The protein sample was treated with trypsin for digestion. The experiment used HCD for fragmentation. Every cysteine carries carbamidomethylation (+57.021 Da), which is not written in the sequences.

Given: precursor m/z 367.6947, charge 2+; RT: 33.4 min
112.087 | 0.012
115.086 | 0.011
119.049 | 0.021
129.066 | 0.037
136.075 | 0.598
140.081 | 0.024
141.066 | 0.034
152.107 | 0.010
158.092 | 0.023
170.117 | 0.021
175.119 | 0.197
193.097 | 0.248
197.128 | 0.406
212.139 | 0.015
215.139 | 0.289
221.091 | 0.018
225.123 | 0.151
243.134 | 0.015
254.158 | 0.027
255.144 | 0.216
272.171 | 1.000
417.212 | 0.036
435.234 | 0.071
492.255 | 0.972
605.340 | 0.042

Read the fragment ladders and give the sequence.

Precursor (2+) at m/z 367.6947: neutral mass 733.375 Da.

y series, reading in from the C-terminus, initial value water plus a proton (19.018):
y1 175.119: +156.101 = R
y2 272.171: +97.052 = P
y3 435.234: +163.063 = Y
y4 492.255: +57.021 = G
y5 605.340: +113.085 = L/I
What is left from the last y ion to MH+: 129.04 = E

Answer: the peptide is ELGYPR, with calculated mass 733.376 Da. Caveat: nothing in these steps tells L from I.

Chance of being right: 99%
Matched peaks: 112.087 -> imm(R-NH3) | 136.075 -> imm(Y) | 158.092 -> y1-NH3 | 175.119 -> y1 | 193.097 -> int GY-CO | 215.139 -> a2 | 221.091 -> int GY | 225.123 -> b2-H2O | 243.134 -> b2 | 254.158 -> y2-H2O | 255.144 -> y2-NH3 | 272.171 -> y2 | 435.234 -> y3 | 492.255 -> y4 | 605.340 -> y5